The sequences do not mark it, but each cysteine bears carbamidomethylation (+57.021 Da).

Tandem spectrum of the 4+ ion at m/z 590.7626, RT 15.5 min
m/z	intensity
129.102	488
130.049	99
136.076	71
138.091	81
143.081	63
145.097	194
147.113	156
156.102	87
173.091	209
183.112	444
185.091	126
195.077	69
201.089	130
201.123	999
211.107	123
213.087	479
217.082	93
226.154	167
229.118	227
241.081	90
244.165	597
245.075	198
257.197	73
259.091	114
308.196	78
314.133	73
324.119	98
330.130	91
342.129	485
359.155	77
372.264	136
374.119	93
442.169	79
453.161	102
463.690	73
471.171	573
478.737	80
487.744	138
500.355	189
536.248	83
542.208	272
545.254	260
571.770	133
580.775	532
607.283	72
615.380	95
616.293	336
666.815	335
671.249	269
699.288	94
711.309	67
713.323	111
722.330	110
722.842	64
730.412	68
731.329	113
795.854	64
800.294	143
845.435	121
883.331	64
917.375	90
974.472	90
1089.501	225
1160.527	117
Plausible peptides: {"EVPDEEAEETAADEDDDKKPK": "firm"}
Modifications: none; Molecular formula: C96H150N24O45; Intensity explained: 85%; Cleavages seen: 16 of 20; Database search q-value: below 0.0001; Neutral mass: 2359.021 Da; Order taken from the database: E1-V2, P3-E6
Labelled peaks:
m/z 147.113: y1
m/z 244.165: y2
m/z 372.264: y3
m/z 500.355: y4
m/z 615.380: y5
m/z 308.196: y5²⁺
m/z 730.412: y6
m/z 845.435: y7
m/z 974.472: y8
m/z 487.744: y8²⁺
m/z 1089.501: y9
m/z 545.254: y9²⁺
m/z 1160.527: y10
m/z 580.775: y10²⁺
m/z 616.293: y11²⁺
m/z 666.815: y12²⁺
m/z 731.329: y13²⁺
m/z 795.854: y14²⁺
m/z 711.309: y19³⁺
m/z 229.118: b2
m/z 699.288: b6
m/z 129.102: y1-H2O
m/z 226.154: y2-H2O
m/z 478.737: y8-H2O²⁺
m/z 536.248: y9-H2O²⁺
m/z 571.770: y10-H2O²⁺
m/z 607.283: y11-H2O²⁺
m/z 722.330: y13-H2O²⁺
m/z 211.107: b2-H2O
m/z 201.123: a2
m/z 143.081: int(AA)
m/z 145.097: int(TA-CO)
m/z 173.091: int(TA)
m/z 185.091: int(PD-CO)
m/z 213.087: int(PD)
m/z 217.082: int(DE-CO)
m/z 241.081: int(EE-H2O)
m/z 245.075: int(DE)
m/z 257.197: int(KK)
m/z 259.091: int(EE)
m/z 324.119: int(PDE-H2O)
m/z 330.130: int(EEA)
m/z 342.129: int(PDE)
m/z 359.155: int(DDK)
m/z 374.119: int(DEE)
m/z 471.171: int(PDEE)
m/z 542.208: int(PDEEA)
m/z 671.249: int(PDEEAE)

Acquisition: Protein cleavage by trypsin. Instrument: Q Exactive (fragmentation by HCD).